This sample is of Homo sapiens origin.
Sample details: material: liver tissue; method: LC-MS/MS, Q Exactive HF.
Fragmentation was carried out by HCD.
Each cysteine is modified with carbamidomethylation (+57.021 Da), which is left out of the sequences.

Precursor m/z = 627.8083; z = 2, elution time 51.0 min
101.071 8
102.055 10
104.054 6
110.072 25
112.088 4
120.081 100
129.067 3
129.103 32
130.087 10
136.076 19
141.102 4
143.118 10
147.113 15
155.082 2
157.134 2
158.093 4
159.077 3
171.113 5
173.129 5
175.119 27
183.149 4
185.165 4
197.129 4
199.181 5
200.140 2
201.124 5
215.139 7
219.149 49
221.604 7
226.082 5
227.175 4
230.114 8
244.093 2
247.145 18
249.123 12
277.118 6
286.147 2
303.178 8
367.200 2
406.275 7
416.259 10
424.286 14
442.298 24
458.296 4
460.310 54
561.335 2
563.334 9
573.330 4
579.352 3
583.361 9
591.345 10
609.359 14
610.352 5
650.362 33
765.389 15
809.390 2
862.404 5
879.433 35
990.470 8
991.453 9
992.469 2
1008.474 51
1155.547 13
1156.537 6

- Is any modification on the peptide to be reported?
  No modification to report.

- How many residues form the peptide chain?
  The peptide has 10 residues.

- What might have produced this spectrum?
  VFENDSFLQR
Assignment confidence: 0.99
Lower-ranked matches: -

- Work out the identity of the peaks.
  175.119 y_1
303.178 y_2
416.259 y_3
563.334 y_4
650.362 y_5
765.389 y_6
879.433 y_7
1008.474 y_8
1155.547 y_9
247.145 b_2
158.093 y_1-NH3
862.404 y_7-NH3
990.470 y_8-H2O
991.453 y_8-NH3
219.149 a_2
226.082 EN-H2O internal
244.093 EN internal
249.123 FE-CO internal
277.118 FE internal
101.071 immonium Q
102.055 immonium E
112.088 immonium R-NH3
120.081 immonium F

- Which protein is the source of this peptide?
  UDP-glucuronosyltransferase 1A1 (UGT1A1, P22309), residues 99 to 108.

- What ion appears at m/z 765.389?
  That peak, m/z 765.389, is y_6: the last 6 residues (DSFLQR), charge 1+.